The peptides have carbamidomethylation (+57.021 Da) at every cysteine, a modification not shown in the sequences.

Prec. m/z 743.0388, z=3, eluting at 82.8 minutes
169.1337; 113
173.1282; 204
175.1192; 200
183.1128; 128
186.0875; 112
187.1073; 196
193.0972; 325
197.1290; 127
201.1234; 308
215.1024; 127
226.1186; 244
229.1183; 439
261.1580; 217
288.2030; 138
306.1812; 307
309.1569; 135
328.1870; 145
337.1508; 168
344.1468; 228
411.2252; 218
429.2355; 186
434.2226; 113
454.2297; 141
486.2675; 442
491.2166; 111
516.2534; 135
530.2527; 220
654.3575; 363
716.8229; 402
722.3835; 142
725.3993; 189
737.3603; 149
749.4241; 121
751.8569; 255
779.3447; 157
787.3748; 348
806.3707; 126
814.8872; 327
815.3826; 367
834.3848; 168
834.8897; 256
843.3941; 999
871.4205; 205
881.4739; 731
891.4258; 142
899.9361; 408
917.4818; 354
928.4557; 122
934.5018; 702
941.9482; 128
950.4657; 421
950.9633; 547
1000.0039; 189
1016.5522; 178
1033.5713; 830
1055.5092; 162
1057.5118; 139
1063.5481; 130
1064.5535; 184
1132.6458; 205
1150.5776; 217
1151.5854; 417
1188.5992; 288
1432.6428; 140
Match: LDVTLGPVPEIGGSEAPAPQNK with a potassium ion in place of a proton (+37.956 Da) (unlocalised)
How sure: fairly high, 90%
Species: Homo sapiens | Neutral mass: 2226.095 Da
Assigned peaks: 843.39 -> y_17++; 950.96 -> y_19++ 13C; 486.27 -> y_4; 229.12 -> b_2; 950.47 -> y_19++; 1151.59 -> y_12-NH3; 899.94 -> y_18++; 716.82 -> y_14++; 815.38 -> y_16++ 13C; 654.36 -> y_6; 814.89 -> y_16++; 201.12 -> a_2; 834.89 -> y_17-NH3++; 226.12 -> PQ internal; 411.23 -> b_4-H2O; 261.16 -> y_2; 1150.58 -> y_12-H2O; 187.11 -> DV-CO internal; 725.40 -> y_7; 1000.00 -> y_20++; 429.24 -> b_4; 834.38 -> y_17-H2O++; 1055.51 -> y_11; 737.36 -> precursor-NH3+++; 328.19 -> b_3; 891.43 -> y_18-NH3++; 1432.64 -> y_14; 1057.51 -> y_21++; 941.95 -> y_19-NH3++; 197.13 -> PV internal; 215.10 -> DV internal; 806.37 -> y_16-NH3++; 169.13 -> PV-CO internal

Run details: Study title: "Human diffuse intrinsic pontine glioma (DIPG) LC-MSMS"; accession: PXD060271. organism=Homo sapiens. Enzyme: trypsin. The instrument in this experiment was Q Exactive HF; ions were fragmented by HCD.